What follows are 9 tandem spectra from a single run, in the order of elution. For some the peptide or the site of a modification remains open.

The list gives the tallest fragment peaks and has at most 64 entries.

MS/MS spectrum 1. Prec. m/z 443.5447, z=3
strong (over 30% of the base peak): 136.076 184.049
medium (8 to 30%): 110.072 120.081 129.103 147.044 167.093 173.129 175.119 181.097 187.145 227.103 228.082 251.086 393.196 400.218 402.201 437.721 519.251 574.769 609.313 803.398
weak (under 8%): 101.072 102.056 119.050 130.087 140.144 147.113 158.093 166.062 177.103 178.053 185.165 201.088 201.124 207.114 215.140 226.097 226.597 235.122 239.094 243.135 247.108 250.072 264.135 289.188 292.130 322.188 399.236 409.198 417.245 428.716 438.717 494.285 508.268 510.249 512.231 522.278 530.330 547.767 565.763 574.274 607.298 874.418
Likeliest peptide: YQYAH[Carbamidomethyl]TWFR
Confidence in the match: 90%
Explained peaks:
| m/z | ion |
|---|---|
| 175.119 | y1 |
| 322.188 | y2 |
| 508.268 | y3 |
| 609.313 | y4 |
| 803.398 | y5 |
| 402.201 | y5++ |
| 437.721 | y6++ |
| 519.251 | y7++ |
| 292.130 | b2 |
| 158.093 | y1-NH3 |
| 393.196 | y5-H2O++ |
| 428.716 | y6-H2O++ |
| 510.249 | y7-H2O++ |
| 574.274 | y8-H2O++ |
| 574.769 | y8-NH3++ |
| 264.135 | a2 |
| 101.072 | imm Q |
| 110.072 | imm H |
| 120.081 | imm F |
| 136.076 | imm Y |

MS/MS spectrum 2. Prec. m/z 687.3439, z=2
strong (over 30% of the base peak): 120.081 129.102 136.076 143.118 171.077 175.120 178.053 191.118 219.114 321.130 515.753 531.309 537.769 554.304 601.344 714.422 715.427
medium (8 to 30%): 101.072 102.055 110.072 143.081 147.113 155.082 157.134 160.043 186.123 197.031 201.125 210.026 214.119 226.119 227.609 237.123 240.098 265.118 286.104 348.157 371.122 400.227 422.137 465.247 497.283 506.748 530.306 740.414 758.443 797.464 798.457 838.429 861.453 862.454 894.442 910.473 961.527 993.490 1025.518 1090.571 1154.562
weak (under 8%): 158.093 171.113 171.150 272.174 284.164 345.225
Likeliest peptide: AFEYM[Oxidation]LAGQGIR isolated at M+2
Confidence in the match: 99%
Explained peaks:
| m/z | ion |
|---|---|
| 175.120 | y1 |
| 345.225 | y3 |
| 530.306 | y5 |
| 601.344 | y6 |
| 714.422 | y7 |
| 219.114 | b2 |
| 348.157 | b3 |
| 158.093 | y1-NH3 |
| 797.464 | y8-CH4SO |
| 191.118 | a2 |
| 101.072 | imm Q |
| 102.055 | imm E |
| 120.081 | imm F |
| 136.076 | imm Y |
| 531.309 | y5 iso1 |
| 715.427 | y7 iso1 |

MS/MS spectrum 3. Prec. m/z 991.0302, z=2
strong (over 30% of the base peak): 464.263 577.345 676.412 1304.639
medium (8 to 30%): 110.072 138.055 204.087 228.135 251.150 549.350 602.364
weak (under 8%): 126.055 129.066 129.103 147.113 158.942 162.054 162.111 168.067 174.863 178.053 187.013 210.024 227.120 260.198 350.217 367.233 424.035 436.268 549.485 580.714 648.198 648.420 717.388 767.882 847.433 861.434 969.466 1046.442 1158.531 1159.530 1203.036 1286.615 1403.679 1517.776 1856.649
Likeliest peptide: LNVHLVPHTHDDVGWLK isolated at M+1
Confidence in the match: 99%
Explained peaks:
| m/z | ion |
|---|---|
| 147.113 | y1 |
| 260.198 | y2 |
| 602.364 | y5 |
| 717.388 | y6 |
| 969.466 | y8 |
| 1304.639 | y11 |
| 1403.679 | y12 |
| 228.135 | b2 |
| 464.263 | b4 |
| 577.345 | b5 |
| 676.412 | b6 |
| 767.882 | b14++ |
| 129.103 | y1-H2O |
| 1286.615 | y11-H2O |
| 1517.776 | b14-NH3 |
| 436.268 | a4 |
| 549.350 | a5 |
| 648.420 | a6 |
| 251.150 | internal HL |
| 350.217 | internal VHL |
| 110.072 | imm H |

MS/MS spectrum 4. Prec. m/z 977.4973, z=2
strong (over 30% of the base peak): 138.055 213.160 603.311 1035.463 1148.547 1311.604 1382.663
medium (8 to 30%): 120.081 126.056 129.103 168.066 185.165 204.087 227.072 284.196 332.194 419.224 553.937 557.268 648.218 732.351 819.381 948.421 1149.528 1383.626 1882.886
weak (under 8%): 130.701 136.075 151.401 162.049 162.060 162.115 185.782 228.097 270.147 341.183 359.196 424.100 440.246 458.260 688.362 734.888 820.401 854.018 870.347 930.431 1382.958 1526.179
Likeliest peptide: LVASSLAYLSESEPSSGQK isolated at M+1
Confidence in the match: 99%
Explained peaks:
| m/z | ion |
|---|---|
| 332.194 | y3 |
| 419.224 | y4 |
| 603.311 | y6 |
| 732.351 | y7 |
| 819.381 | y8 |
| 948.421 | y9 |
| 1035.463 | y10 |
| 1148.547 | y11 |
| 1311.604 | y12 |
| 1382.663 | y13 |
| 213.160 | b2 |
| 284.196 | b3 |
| 458.260 | b5 |
| 129.103 | y1-H2O |
| 930.431 | y9-H2O |
| 440.246 | b5-H2O |
| 185.165 | a2 |
| 136.075 | imm Y |

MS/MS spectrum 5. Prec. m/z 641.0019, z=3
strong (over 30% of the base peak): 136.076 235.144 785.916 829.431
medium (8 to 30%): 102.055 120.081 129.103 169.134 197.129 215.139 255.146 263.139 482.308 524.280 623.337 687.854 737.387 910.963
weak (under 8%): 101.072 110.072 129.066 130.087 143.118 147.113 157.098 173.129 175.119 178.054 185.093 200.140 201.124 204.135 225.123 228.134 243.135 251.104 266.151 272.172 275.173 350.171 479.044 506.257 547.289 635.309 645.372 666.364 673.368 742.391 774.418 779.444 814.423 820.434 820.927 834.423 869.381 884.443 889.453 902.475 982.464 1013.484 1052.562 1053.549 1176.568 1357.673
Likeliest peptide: VYSPVESIRDEYPIPR isolated at M+1
Confidence in the match: 99%
Explained peaks:
| m/z | ion |
|---|---|
| 175.119 | y1 |
| 272.172 | y2 |
| 482.308 | y4 |
| 645.372 | y5 |
| 774.418 | y6 |
| 623.337 | y10++ |
| 687.854 | y11++ |
| 737.387 | y12++ |
| 785.916 | y13++ |
| 524.280 | y13+++ |
| 829.431 | y14++ |
| 910.963 | y15++ |
| 263.139 | b2 |
| 350.171 | b3 |
| 255.146 | y2-NH3 |
| 1357.673 | y11-NH3 |
| 235.144 | a2 |
| 157.098 | internal SP-CO |
| 169.134 | internal PV-CO |
| 173.129 | internal SI-CO |
| 185.093 | internal SP |
| 197.129 | internal PV |
| 201.124 | internal SI |
| 251.104 | internal YS |
| 102.055 | imm E |
| 136.076 | imm Y |

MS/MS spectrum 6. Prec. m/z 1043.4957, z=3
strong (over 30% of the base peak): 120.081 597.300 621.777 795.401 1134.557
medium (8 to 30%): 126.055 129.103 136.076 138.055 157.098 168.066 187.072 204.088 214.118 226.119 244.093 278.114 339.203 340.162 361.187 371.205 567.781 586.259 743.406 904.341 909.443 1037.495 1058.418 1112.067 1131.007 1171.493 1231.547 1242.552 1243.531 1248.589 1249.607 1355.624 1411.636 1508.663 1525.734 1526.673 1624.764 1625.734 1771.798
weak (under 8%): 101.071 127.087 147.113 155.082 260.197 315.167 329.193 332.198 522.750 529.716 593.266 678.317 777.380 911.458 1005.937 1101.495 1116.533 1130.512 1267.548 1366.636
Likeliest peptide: GVGEGM[Oxidation]QDNPGIAIFVNYNPQNPTPEHSK isolated at M+2
Confidence in the match: 95%
Explained peaks:
| m/z | ion |
|---|---|
| 147.113 | y1 |
| 371.205 | y3 |
| 597.300 | y5 |
| 795.401 | y7 |
| 909.443 | y8 |
| 1037.495 | y9 |
| 1134.557 | y10 |
| 567.781 | y10++ |
| 1248.589 | y11 |
| 1411.636 | y12 |
| 1624.764 | y14 |
| 1112.067 | y20++ |
| 157.098 | b2 |
| 214.118 | b3 |
| 904.341 | b9 |
| 1058.418 | b11 |
| 1171.493 | b12 |
| 1242.552 | b13 |
| 1355.624 | b14 |
| 777.380 | y7-H2O |
| 1116.533 | y10-H2O |
| 1508.663 | y13-NH3 |
| 129.103 | a2 |
| 127.087 | internal PG-CO |
| 155.082 | internal PG |
| 187.072 | internal GE |
| 226.119 | internal PQ |
| 244.093 | internal QD |
| 278.114 | internal NY |
| 332.198 | internal AIF |
| 339.203 | internal PGIA |
| 340.162 | internal NPQ |
| 361.187 | internal FVN |
| 101.071 | imm Q |
| 120.081 | imm F |
| 136.076 | imm Y |

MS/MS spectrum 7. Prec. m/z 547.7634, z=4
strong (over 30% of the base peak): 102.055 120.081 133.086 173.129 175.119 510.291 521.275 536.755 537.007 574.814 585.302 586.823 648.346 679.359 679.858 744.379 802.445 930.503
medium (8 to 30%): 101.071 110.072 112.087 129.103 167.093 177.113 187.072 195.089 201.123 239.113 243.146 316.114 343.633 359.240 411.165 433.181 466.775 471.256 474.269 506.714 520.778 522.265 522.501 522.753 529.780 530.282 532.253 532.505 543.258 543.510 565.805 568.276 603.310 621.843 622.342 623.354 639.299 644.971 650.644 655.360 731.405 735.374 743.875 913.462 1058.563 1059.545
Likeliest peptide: THNLEPYFESFINNLRR with a calcium ion in place of two protons (+37.947 Da) (unlocalised)
Confidence in the match: 40%
Explained peaks:
| m/z | ion |
|---|---|
| 175.119 | y1 |
| 466.775 | y7++ |
| 510.291 | y8++ |
| 574.814 | y9++ |
| 648.346 | y10++ |
| 650.644 | y15+++ |
| 522.501 | y16++++ |
| 239.113 | b2 |
| 655.360 | y5-NH3 |
| 565.805 | y9-H2O++ |
| 543.258 | precursor-H2O++++ |
| 543.510 | precursor-NH3++++ |
| 102.055 | imm E |
| 110.072 | imm H |
| 112.087 | imm R-NH3 |
| 120.081 | imm F |
| 522.753 | y16++++ iso1 |

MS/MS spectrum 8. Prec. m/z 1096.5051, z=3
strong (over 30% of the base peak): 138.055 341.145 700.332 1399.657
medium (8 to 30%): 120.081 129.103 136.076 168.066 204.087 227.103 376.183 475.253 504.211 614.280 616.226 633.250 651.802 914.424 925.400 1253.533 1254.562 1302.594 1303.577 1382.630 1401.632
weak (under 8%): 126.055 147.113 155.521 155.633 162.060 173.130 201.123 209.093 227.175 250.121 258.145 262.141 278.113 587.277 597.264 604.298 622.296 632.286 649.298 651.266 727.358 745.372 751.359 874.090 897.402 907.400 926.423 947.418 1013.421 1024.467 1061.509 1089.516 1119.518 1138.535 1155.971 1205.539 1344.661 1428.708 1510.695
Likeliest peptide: SLGSSAEIFSGAFPENYEPPSGFYFEVNDK isolated at M+2
Confidence in the match: 95%
Explained peaks:
| m/z | ion |
|---|---|
| 147.113 | y1 |
| 262.141 | y2 |
| 376.183 | y3 |
| 475.253 | y4 |
| 604.298 | y5 |
| 751.359 | y6 |
| 914.424 | y7 |
| 1061.509 | y8 |
| 1205.539 | y10 |
| 1302.594 | y11 |
| 651.802 | y11++ |
| 1399.657 | y12 |
| 700.332 | y12++ |
| 201.123 | b2 |
| 258.145 | b3 |
| 632.286 | b7 |
| 745.372 | b8 |
| 129.103 | y1-H2O |
| 587.277 | y5-NH3 |
| 897.402 | y7-NH3 |
| 1382.630 | y12-NH3 |
| 1510.695 | y13-H2O |
| 614.280 | b7-H2O |
| 727.358 | b8-H2O |
| 1089.516 | b12-H2O |
| 173.130 | a2 |
| 209.093 | internal PE-H2O |
| 227.103 | internal PE |
| 250.121 | internal NY-CO |
| 278.113 | internal NY |
| 341.145 | internal PEN |
| 504.211 | internal PENY |
| 633.250 | internal PENYE |
| 649.298 | internal PPSGFY |
| 120.081 | imm F |
| 136.076 | imm Y |

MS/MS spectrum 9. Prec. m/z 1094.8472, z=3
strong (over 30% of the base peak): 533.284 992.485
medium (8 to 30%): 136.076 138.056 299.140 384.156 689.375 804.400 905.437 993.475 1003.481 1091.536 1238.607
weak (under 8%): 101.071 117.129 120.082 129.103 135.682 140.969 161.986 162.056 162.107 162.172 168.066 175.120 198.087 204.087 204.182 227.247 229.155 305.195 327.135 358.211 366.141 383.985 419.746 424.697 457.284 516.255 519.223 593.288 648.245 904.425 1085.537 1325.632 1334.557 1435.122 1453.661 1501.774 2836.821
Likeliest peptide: YYGYPFLVSDEYTSAAQSFVSTDGVPNFR isolated at M+2
Confidence in the match: 90%
Explained peaks:
| m/z | ion |
|---|---|
| 175.120 | y1 |
| 533.284 | y4 |
| 689.375 | y6 |
| 804.400 | y7 |
| 905.437 | y8 |
| 992.485 | y9 |
| 1091.536 | y10 |
| 1238.607 | y11 |
| 1325.632 | y12 |
| 327.135 | b2 |
| 384.156 | b3 |
| 904.425 | b7 |
| 1003.481 | b8 |
| 516.255 | y4-NH3 |
| 366.141 | b3-H2O |
| 299.140 | a2 |
| 358.211 | internal PFL |
| 457.284 | internal PFLV |
| 101.071 | imm Q |
| 120.082 | imm F |
| 136.076 | imm Y |

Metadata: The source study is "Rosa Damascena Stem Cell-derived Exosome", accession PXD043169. The specimen is from Rosa x damascena. Proteomic profiling of exosomes derived from Rosa damascena stem cells. Exosome proteins were separated by SDS-PAGE and the gel was cut into molecular-weight fractions that were digested and analysed by LC-MS/MS. Sample details: material: stem cell-derived exosome; extract: SDS-PAGE in-gel tryptic digest. Protein digestion was performed with trypsin. Instrument: Q Exactive.